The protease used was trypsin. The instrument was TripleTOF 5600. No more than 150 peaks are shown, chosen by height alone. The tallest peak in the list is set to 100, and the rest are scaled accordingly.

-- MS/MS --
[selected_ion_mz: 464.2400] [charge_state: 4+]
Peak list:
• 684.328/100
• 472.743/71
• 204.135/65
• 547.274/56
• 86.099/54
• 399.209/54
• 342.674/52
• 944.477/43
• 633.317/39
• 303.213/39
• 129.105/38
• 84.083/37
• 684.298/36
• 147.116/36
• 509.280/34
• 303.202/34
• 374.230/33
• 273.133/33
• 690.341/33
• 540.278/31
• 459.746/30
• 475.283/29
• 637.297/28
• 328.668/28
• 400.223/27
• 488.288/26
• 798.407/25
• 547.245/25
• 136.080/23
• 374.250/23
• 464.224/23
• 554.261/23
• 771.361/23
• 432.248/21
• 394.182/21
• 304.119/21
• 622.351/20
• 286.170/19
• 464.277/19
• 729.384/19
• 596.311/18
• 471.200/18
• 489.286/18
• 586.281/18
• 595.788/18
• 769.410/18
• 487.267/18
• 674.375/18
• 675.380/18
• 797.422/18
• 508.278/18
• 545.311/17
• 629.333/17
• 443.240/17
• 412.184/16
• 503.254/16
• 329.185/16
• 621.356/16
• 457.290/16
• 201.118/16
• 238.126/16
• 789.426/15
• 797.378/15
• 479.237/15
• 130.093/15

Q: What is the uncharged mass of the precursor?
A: In daltons, 1852.931, from (m/z − 1.00728) × 4.

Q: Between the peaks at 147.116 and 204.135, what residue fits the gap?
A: The distance between the peaks is 57.019, which fits the residue mass of glycine (G), 57.021.

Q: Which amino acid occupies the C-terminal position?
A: K, lysine.

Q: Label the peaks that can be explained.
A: immonium L/I at 86.099; y1 at 147.116; y2 at 204.135; y3-NH3 at 286.170; y3 at 303.202; int. TAVG at 329.185; b6^2+ at 399.209; p-H2O^4+ at 459.746; b7^2+ at 472.743; y5 at 475.283; b4 at 547.274; b8^2+ at 554.261; b9-H2O^2+ at 595.788; y7-NH3 at 629.333; b10^2+ at 633.317; b5 at 684.328; b11^2+ at 690.341; y8-H2O at 729.384; a6 at 769.410; b6 at 797.422; b7 at 944.477

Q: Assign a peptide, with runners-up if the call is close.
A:
1. QRFDHIFYTGNTAVGK - 99%

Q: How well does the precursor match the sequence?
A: The m/z should be 464.2378 in theory, so the error is +4.8 ppm.